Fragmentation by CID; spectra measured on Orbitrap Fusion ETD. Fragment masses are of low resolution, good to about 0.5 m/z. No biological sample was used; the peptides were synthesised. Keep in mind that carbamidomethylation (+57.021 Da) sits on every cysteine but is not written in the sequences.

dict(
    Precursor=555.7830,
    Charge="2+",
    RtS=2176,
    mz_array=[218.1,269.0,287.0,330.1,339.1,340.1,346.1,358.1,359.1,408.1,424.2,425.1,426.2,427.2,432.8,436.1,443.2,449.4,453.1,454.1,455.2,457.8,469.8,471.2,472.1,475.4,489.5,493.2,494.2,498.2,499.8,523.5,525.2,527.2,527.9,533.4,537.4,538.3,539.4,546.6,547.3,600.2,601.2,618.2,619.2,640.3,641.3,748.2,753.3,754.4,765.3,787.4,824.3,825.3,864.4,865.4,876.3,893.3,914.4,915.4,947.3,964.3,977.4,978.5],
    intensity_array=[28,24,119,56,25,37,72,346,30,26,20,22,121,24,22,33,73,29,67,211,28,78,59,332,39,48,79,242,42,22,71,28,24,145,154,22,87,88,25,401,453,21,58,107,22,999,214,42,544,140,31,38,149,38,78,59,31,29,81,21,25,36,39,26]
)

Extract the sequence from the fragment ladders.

Precursor: m/z 555.7830; charge: 2+; neutral mass: 1109.551 Da.

y series from the C-terminal end, starting value H2O + H+ (19.018):
y2 218.1: +199.1 = perhaps A + K/Q (order unknown)
y3 346.1: +128.0 = K/Q
y4 493.2: +147.1 = F
y5 640.3: +147.1 = F
y6 753.3: +113.0 = L/I
y7 824.3: +71.0 = A
Difference between MH+ and the last y ion: 286.3 = an unread stretch

b series, N-terminal end first, starting from the mass of a proton (1.007):
b? 287.0: +286.0 = an unread stretch
b? 358.1: +71.1 = A
b? 471.2: +113.1 = L/I
b? 618.2: +147.0 = F
b? 765.3: +147.1 = F
b? 893.3: +128.0 = K/Q
b? 964.3: +71.0 = A
Between the last b ion and the whole peptide (MH+ - H2O): 128.2 = K/Q

Sequence with mass gaps: <286.0>ALFF(K/Q)A(K/Q). L = Leu or Ile.

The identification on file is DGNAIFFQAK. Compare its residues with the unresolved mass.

- DGN: calculated 286.091, observed 286.0
Its calculated mass is 1109.551 Da, and the precursor gives 1109.551.

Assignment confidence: very strong, 99%
Annotated peaks: 218.1 is y2, 269.0 is b3-18, 287.0 is b3, 330.1 is a4, 340.1 is b4-18, 346.1 is y3, 358.1 is b4, 359.1 is b4 13C, 443.2 is a5, 453.1 is b5-18, 454.1 is b5-17, 455.2 is b5-17 13C, 471.2 is b5, 472.1 is b5 13C, 493.2 is y4, 494.2 is y4 13C, 498.2 is y9^2+, 546.6 is prec-18^2+, 600.2 is b6-18, 601.2 is b6-17, 618.2 is b6, 619.2 is b6 13C, 640.3 is y5, 641.3 is y5 13C, 748.2 is b7-17, 753.3 is y6, 754.4 is y6 13C, 765.3 is b7, 824.3 is y7, 825.3 is y7 13C, 876.3 is b8-17, 893.3 is b8, 947.3 is b9-17, 964.3 is b9, 977.4 is y9-18